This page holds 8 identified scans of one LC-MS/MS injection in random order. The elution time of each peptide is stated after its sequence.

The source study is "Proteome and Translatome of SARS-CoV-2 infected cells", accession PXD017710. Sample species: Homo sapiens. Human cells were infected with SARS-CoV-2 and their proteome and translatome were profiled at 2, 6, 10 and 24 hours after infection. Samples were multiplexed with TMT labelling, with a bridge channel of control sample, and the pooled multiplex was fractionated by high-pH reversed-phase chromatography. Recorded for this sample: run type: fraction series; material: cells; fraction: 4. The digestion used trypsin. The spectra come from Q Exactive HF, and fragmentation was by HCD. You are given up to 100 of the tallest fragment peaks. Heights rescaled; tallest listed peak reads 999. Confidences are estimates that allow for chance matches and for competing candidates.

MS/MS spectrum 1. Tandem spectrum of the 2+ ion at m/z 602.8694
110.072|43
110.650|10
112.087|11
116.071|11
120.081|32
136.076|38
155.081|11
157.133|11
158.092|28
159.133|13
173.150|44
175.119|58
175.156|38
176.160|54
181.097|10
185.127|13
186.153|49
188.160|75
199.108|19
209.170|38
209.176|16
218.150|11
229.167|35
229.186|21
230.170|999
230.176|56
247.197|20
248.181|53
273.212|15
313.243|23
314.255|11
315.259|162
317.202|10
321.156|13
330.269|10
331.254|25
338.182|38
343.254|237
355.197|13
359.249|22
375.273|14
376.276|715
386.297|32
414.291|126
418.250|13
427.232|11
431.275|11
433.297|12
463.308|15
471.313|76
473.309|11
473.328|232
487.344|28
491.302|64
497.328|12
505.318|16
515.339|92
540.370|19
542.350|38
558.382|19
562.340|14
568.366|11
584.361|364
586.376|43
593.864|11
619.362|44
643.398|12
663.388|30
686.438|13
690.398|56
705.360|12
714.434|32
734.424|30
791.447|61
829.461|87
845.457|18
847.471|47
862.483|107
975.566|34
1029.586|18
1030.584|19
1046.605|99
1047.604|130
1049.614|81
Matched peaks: 376.276 -> y1 +K(tmt), 491.302 -> y2 +D, 619.362 -> y3 +Q, 690.398 -> y4 +A, 791.447 -> y5 +T, 862.483 -> y6 +A, 343.254 -> b1 +(tmt)-L, 414.291 -> b2 +A, 515.339 -> b3 +T, 586.376 -> b4 +A, 714.434 -> b5 +Q, 829.461 -> b6 +D, 359.249 -> y1-NH3, 845.457 -> y6-NH3, 497.328 -> b3-H2O, 568.366 -> b4-H2O, 315.259 -> a1, 386.297 -> a2, 487.344 -> a3, 558.382 -> a4, 686.438 -> a5, 593.864 -> precursor-H2O++, 230.170 -> cleaved tag
Hits: {"(tmt)-LATAQDK(tmt)": "99%"}
RT (min): 28.0

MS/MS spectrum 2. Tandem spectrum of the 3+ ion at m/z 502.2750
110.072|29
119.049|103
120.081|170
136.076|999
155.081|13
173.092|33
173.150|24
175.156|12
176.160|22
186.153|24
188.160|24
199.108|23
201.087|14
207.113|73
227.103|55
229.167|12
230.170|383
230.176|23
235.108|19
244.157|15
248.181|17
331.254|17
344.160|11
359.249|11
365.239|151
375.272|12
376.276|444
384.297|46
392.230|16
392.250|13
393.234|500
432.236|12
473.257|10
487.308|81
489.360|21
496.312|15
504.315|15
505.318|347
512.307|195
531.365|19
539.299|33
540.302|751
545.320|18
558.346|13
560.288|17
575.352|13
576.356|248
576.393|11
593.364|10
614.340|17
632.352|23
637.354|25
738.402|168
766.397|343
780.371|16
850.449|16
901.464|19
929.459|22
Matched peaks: 376.276 -> y1 +K(tmt), 505.318 -> y2 +E, 576.356 -> y3 +A, 393.234 -> b1 +(tmt)-Y, 540.302 -> b2 +F, 637.354 -> b3 +P, 766.397 -> b4 +E, 929.459 -> b5 +Y, 359.249 -> y1-NH3, 487.308 -> y2-H2O, 244.157 -> y2-H2O++, 558.346 -> y3-H2O, 850.449 -> y5-H2O, 365.239 -> a1, 512.307 -> a2, 738.402 -> a4, 901.464 -> a5, 173.092 -> int. AE-CO, 199.108 -> int. PE-CO, 201.087 -> int. AE, 207.113 -> int. YA-CO, 227.103 -> int. PE, 235.108 -> int. YA, 120.081 -> Imm-F, 136.076 -> Imm-Y, 230.170 -> cleaved tag
Hits: {"(tmt)-YFPEYAEK(tmt)": "99%"}
RT (min): 70.6

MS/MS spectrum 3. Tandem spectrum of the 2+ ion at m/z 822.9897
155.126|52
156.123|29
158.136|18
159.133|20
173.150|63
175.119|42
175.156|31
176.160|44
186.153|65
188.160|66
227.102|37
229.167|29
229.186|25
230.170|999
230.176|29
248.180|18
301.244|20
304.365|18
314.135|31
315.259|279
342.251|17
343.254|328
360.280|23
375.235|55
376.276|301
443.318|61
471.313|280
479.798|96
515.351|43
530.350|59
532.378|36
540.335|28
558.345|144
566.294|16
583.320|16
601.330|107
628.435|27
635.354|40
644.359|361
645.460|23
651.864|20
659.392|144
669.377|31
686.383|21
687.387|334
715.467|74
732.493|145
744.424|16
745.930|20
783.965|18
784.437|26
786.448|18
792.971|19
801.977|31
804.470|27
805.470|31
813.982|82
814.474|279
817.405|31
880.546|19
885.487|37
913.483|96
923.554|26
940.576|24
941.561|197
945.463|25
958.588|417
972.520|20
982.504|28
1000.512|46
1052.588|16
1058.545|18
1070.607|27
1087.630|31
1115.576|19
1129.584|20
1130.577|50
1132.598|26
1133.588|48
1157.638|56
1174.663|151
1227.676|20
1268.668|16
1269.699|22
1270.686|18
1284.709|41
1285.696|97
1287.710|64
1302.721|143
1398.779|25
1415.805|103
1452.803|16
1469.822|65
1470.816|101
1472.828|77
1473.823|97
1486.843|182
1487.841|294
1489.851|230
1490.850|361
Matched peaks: 376.276 -> y1 +K(tmt), 532.378 -> y2 +R, 645.460 -> y3 +I, 732.493 -> y4 +S, 958.588 -> y6 +PE, 479.798 -> y6++, 1087.630 -> y7 +E, 1174.663 -> y8 +S, 1302.721 -> y9 +Q, 651.864 -> y9++, 343.254 -> b1 +(tmt)-L, 471.313 -> b2 +Q, 558.345 -> b3 +S, 687.387 -> b4 +E, 784.437 -> b5 +P, 913.483 -> b6 +E, 1000.512 -> b7 +S, 1269.699 -> b9 +IR, 635.354 -> b9++, 515.351 -> y2-NH3, 628.435 -> y3-NH3, 715.467 -> y4-NH3, 940.576 -> y6-H2O, 941.561 -> y6-NH3, 1070.607 -> y7-NH3, 1157.638 -> y8-NH3, 1284.709 -> y9-H2O, 1285.696 -> y9-NH3, 540.335 -> b3-H2O, 669.377 -> b4-H2O, 982.504 -> b7-H2O, 315.259 -> a1, 443.318 -> a2, 530.350 -> a3, 659.392 -> a4, 885.487 -> a6, 972.520 -> a7, 813.982 -> precursor-H2O++, 814.474 -> precursor-NH3++, 227.102 -> int. EP, 314.135 -> int. SEP, 583.320 -> int. PESIR, 230.170 -> cleaved tag
Hits: {"(tmt)-LQSEPESIRK(tmt)": "99%"}
RT (min): 36.1

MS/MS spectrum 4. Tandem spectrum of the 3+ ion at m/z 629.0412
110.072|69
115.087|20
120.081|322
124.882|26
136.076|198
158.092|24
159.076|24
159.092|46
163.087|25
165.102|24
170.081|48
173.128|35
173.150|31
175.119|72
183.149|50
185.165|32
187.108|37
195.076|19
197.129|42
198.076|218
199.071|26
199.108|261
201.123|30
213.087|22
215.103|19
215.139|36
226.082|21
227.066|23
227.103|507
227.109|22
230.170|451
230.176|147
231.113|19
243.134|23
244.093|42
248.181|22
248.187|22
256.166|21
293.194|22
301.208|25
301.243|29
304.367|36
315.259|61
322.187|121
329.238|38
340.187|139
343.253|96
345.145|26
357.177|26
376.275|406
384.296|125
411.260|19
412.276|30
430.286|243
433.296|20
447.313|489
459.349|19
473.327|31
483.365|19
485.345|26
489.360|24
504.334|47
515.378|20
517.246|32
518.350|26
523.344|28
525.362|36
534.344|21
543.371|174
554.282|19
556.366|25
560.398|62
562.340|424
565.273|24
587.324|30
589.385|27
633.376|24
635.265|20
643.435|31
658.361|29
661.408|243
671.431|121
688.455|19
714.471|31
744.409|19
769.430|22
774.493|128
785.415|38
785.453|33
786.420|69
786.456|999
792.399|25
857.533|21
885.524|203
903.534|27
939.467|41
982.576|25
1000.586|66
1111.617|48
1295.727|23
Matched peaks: 376.275 -> y1 +K(tmt), 447.313 -> y2 +A, 562.340 -> y3 +D, 661.408 -> y4 +V, 774.493 -> y5 +L, 903.534 -> y6 +E, 1000.586 -> y7 +P, 343.253 -> b1 +(tmt)-L, 430.286 -> b2 +S, 543.371 -> b3 +L, 671.431 -> b4 +Q, 786.456 -> b5 +D, 885.524 -> b6 +V, 982.576 -> b7 +P, 1111.617 -> b8 +E, 412.276 -> b2-H2O, 525.362 -> b3-H2O, 769.430 -> b5-NH3, 315.259 -> a1, 515.378 -> a3, 643.435 -> a4, 857.533 -> a6, 173.128 -> int. SL-CO, 187.108 -> int. DV-CO, 197.129 -> int. VP, 199.108 -> int. PE-CO, 201.123 -> int. SL, 215.103 -> int. DV, 215.139 -> int. EL-CO, 227.103 -> int. PE, 243.134 -> int. EL, 244.093 -> int. QD, 340.187 -> int. PEL, 357.177 -> int. LQD, 554.282 -> int. PELVD, 230.170 -> cleaved tag
Hits: {"(tmt)-LSLQDVPELVDAK(tmt)": "99%"}
RT (min): 123.5

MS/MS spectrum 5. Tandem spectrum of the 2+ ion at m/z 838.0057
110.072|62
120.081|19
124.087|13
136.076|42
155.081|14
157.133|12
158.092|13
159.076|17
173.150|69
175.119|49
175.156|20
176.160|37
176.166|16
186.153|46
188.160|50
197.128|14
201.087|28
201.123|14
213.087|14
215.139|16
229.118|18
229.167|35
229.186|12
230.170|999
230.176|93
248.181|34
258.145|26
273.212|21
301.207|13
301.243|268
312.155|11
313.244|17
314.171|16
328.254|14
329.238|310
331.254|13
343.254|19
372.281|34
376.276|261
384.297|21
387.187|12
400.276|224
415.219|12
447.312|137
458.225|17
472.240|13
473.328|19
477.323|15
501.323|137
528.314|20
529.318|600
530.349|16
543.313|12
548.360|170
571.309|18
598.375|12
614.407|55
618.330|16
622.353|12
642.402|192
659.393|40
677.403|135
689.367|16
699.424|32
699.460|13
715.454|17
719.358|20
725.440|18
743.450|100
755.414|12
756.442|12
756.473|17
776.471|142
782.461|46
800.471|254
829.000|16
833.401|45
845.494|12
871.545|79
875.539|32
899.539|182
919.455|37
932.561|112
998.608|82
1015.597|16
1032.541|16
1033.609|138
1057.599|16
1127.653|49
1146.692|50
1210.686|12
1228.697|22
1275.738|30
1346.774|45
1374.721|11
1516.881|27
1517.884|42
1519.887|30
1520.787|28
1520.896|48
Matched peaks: 376.276 -> y1 +K(tmt), 447.312 -> y2 +A, 548.360 -> y3 +T, 677.403 -> y4 +E, 776.471 -> y5 +V, 875.539 -> y6 +V, 932.561 -> y7 +G, 1033.609 -> y8 +T, 1146.692 -> y9 +I, 1275.738 -> y10 +E, 1346.774 -> y11 +A, 329.238 -> b1 +(tmt)-V, 400.276 -> b2 +A, 529.318 -> b3 +E, 642.402 -> b4 +I, 743.450 -> b5 +T, 800.471 -> b6 +G, 899.539 -> b7 +V, 998.608 -> b8 +V, 1127.653 -> b9 +E, 1228.697 -> b10 +T, 530.349 -> y3-H2O, 659.393 -> y4-H2O, 1015.597 -> y8-H2O, 725.440 -> b5-H2O, 782.461 -> b6-H2O, 1210.686 -> b10-H2O, 301.243 -> a1, 372.281 -> a2, 501.323 -> a3, 614.407 -> a4, 715.454 -> a5, 871.545 -> a7, 829.000 -> precursor-H2O++, 159.076 -> int. TG, 197.128 -> int. IT-H2O, 201.087 -> int. AE, 201.123 -> int. VE-CO, 215.139 -> int. IT, 229.118 -> int. VE, 258.145 -> int. TGV, 314.171 -> int. AEI, 415.219 -> int. AEIT, 230.170 -> cleaved tag
Hits: {"(tmt)-VAEITGVVETAK(tmt)": "99%"}
RT (min): 88.1

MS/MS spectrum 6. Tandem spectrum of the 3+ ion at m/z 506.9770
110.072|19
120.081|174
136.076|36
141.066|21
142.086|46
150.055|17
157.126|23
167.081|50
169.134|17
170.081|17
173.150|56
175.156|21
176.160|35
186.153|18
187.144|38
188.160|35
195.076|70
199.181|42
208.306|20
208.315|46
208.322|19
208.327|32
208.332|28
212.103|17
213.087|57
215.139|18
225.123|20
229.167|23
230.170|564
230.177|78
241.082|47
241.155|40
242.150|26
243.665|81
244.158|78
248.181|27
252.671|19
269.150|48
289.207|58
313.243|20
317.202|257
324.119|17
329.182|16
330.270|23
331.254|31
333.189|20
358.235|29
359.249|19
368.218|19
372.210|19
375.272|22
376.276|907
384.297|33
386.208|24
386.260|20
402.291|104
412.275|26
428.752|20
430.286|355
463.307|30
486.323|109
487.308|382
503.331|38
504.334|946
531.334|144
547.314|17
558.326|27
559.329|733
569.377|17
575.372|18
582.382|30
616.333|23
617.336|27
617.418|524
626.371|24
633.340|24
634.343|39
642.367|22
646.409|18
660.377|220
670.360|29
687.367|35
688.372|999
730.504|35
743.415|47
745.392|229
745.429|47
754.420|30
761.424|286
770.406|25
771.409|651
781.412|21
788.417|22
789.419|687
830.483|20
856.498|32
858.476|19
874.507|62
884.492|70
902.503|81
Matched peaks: 376.276 -> y1 +K(tmt), 504.334 -> y2 +Q, 252.671 -> y2++, 617.418 -> y3 +I, 730.504 -> y4 +I, 317.202 -> b1 +(tmt)-S, 430.286 -> b2 +L, 559.329 -> b3 +E, 688.372 -> b4 +E, 789.419 -> b5 +T, 902.503 -> b6 +I, 359.249 -> y1-NH3, 486.323 -> y2-H2O, 487.308 -> y2-NH3, 244.158 -> y2-NH3++, 412.275 -> b2-H2O, 670.360 -> b4-H2O, 771.409 -> b5-H2O, 884.492 -> b6-H2O, 289.207 -> a1, 402.291 -> a2, 531.334 -> a3, 660.377 -> a4, 761.424 -> a5, 874.507 -> a6, 187.144 -> int. TI-CO, 215.139 -> int. TI, 242.150 -> int. IQ, 230.170 -> cleaved tag
Hits: {"(tmt)-SLEETIIQK(tmt)": "99%"}
RT (min): 75.8

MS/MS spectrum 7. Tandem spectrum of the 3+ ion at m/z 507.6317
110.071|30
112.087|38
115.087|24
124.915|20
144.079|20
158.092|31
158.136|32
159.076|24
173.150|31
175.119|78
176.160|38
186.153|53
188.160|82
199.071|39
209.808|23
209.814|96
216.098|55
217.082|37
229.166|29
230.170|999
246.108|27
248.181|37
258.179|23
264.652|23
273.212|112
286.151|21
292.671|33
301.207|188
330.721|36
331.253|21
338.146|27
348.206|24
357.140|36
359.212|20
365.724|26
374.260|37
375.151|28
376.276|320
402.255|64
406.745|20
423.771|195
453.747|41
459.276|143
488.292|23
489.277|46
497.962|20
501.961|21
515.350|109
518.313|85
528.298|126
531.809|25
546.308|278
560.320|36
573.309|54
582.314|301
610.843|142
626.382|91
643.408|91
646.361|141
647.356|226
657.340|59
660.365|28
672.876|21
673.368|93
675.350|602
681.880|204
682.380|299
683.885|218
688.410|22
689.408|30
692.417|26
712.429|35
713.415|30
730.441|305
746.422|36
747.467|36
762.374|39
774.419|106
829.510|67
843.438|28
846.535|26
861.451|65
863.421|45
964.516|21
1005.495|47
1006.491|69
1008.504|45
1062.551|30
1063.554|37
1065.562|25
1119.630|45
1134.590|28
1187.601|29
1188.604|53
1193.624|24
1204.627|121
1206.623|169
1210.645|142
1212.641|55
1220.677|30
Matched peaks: 376.276 -> y1 +K(tmt), 330.721 -> y3++ +QR, 747.467 -> y4 +S, 846.535 -> y5 +V, 423.771 -> y5++, 488.292 -> y6++ +E, 531.809 -> y7++ +S, 1119.630 -> y8 +G, 560.320 -> y8++, 1220.677 -> y9 +T, 610.843 -> y9++, 301.207 -> b1 +(tmt)-A, 402.255 -> b2 +T, 459.276 -> b3 +G, 546.308 -> b4 +S, 675.350 -> b5 +E, 774.419 -> b6 +V, 861.451 -> b7 +S, 573.309 -> b9++ +QR, 515.350 -> y2-NH3, 258.179 -> y2-NH3++, 643.408 -> y3-NH3, 730.441 -> y4-NH3, 365.724 -> y4-NH3++, 829.510 -> y5-NH3, 528.298 -> b4-H2O, 657.340 -> b5-H2O, 843.438 -> b7-H2O, 273.212 -> a1, 374.260 -> a2, 518.313 -> a4, 647.356 -> a5, 746.422 -> a6, 159.076 -> int. TG, 199.071 -> int. SE-H2O, 216.098 -> int. SQ, 217.082 -> int. SE, 246.108 -> int. TGS, 375.151 -> int. TGSE, 112.087 -> Imm-R-NH3, 230.170 -> cleaved tag
Hits: {"(tmt)-ATGSEVSQRK(tmt)": "99%"}
RT (min): 11.8

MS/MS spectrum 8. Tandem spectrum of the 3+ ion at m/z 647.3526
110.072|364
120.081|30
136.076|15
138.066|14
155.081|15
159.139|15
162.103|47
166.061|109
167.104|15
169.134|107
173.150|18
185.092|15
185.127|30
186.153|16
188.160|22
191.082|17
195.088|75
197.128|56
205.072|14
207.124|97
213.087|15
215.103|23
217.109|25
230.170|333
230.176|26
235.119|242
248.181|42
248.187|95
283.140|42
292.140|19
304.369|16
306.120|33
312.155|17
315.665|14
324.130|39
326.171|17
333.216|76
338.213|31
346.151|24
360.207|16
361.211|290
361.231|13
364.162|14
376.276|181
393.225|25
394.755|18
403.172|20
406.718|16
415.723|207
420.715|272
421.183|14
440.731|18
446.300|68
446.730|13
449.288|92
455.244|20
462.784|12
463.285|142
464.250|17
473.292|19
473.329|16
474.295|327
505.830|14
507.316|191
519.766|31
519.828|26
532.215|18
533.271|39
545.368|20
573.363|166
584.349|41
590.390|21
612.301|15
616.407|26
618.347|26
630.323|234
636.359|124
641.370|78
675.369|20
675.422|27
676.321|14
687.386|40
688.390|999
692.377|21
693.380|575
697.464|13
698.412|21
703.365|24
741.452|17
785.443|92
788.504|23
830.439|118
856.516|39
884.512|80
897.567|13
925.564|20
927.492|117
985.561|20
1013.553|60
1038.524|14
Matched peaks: 376.276 -> y1 +K(tmt), 507.316 -> y2 +M, 636.359 -> y3 +E, 693.380 -> y4 +G, 830.439 -> y5 +H, 415.723 -> y5++, 927.492 -> y6 +P, 464.250 -> y6++, 361.211 -> b1 +(tmt)-M, 474.295 -> b2 +I, 573.363 -> b3 +V, 688.390 -> b4 +D, 785.443 -> b5 +P, 884.512 -> b6 +V, 1013.553 -> b7 +E, 618.347 -> y3-H2O, 675.369 -> y4-H2O, 406.718 -> y5-H2O++, 455.244 -> y6-H2O++, 1038.524 -> y7-H2O, 519.766 -> y7-H2O++, 333.216 -> a1, 446.300 -> a2, 545.368 -> a3, 856.516 -> a6, 985.561 -> a7, 169.134 -> int. PV-CO, 185.092 -> int. DP-CO, 195.088 -> int. HG, 197.128 -> int. PV, 207.124 -> int. PH-CO, 213.087 -> int. DP, 215.103 -> int. VD, 235.119 -> int. PH, 292.140 -> int. PHG, 306.120 -> int. HGE-H2O, 312.155 -> int. VDP, 324.130 -> int. HGE, 326.171 -> int. PVE, 346.151 -> int. EPH-H2O, 364.162 -> int. EPH, 421.183 -> int. EPHG, 110.072 -> Imm-H, 230.170 -> cleaved tag
Hits: {"(tmt)-MIVDPVEPHGEMK(tmt)": "99%"}
RT (min): 69.7